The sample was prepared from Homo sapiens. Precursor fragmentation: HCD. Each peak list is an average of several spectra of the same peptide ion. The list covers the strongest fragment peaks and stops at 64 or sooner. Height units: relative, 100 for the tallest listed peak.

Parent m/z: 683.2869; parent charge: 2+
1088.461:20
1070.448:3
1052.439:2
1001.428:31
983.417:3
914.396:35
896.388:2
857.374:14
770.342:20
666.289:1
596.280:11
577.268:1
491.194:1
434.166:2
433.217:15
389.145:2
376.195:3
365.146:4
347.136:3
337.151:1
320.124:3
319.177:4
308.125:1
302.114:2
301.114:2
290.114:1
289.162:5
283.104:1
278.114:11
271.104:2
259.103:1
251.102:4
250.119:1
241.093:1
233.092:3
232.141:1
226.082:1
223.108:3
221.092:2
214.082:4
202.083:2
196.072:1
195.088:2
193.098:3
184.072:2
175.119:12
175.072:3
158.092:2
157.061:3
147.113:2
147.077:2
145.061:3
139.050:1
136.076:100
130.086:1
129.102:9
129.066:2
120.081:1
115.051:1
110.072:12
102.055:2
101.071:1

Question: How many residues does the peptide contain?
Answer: It contains 15 residues.

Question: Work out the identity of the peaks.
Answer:
ion	m/z
immonium Y	136.076
y10	914.396
y11	1001.428
y12	1088.461
y8	770.342
y5	433.217
y9	857.374
y1	175.119
b3	278.114
y6	596.280
y3	289.162
b4	365.146
int(YS)	251.102
int(GY-CO)	193.098
int(SG)	145.061
int(SS-H2O)	157.061
b4-H2O	347.136
int(SS)	175.072
y11-H2O	983.417
y12-H2O	1070.448
int(YS-H2O)	233.092
int(YS-CO)	223.108
y4	376.195
int(SS-CO)	147.077
int(GY)	221.092
y1-NH3	158.092
y10-H2O	896.388
int(GSG-H2O)	184.072
int(GSG)	202.083
b5-H2O	434.166
a3	250.119
a4	337.151
int(GYS)	308.125
int(GYS-H2O)	290.114
b6-H2O	491.194
y7-NH3	666.289
b2	115.051
int(GSGG)	259.103
y2	232.141

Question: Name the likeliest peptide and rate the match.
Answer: GGYSSGSSSYGSGGR
P(correct): 99%

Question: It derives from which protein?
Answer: Keratin, type II cytoskeletal 2 epidermal (KRT2, P35908), residues 530 to 544.

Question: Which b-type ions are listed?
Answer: b2, b3 and b4.

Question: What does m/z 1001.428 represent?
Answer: The peak at m/z 1001.428 is the ion y11, which here means the last 11 residues (SGSSSYGSGGR), charge 1+.

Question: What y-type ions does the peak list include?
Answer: y1, y2, y3, y4, y5, y6, y8, y9, y10, y11 and y12.